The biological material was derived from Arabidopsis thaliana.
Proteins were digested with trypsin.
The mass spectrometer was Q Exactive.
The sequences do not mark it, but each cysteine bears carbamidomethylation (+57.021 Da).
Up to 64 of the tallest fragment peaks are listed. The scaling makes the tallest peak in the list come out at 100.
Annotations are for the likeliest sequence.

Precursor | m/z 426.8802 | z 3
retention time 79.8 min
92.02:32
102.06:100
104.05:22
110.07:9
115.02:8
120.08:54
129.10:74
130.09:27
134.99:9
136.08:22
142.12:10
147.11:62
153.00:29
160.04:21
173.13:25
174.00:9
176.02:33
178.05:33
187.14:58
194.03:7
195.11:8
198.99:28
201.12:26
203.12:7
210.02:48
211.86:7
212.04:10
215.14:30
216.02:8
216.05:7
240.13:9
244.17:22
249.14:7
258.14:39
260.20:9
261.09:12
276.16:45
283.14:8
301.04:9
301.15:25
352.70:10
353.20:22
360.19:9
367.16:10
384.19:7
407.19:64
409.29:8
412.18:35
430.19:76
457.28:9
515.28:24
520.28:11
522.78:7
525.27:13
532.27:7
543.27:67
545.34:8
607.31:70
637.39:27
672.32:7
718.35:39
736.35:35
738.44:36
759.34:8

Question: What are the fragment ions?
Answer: imm E (102.06), imm M (104.05), y1-H2O (129.10), y1-NH3 (130.09), y1 (147.11), int(SL-CO) (173.13), int(SL) (201.12), y2-H2O (258.14), int(ME) (261.09), y2 (276.16), b3-H2O (283.14), b3 (301.15), y3 (407.19), b4-H2O (412.18), b4 (430.19), a5 (515.28), y4 (520.28), b5-H2O (525.27), b5 (543.27), y5 (607.31), b6 (672.32), y6-H2O (718.35), y6 (736.35), b7 (759.34)

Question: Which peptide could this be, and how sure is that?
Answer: KGDEIESLMEK
Probability: 99%

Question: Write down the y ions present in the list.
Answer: y1, y2, y3, y4, y5 and y6.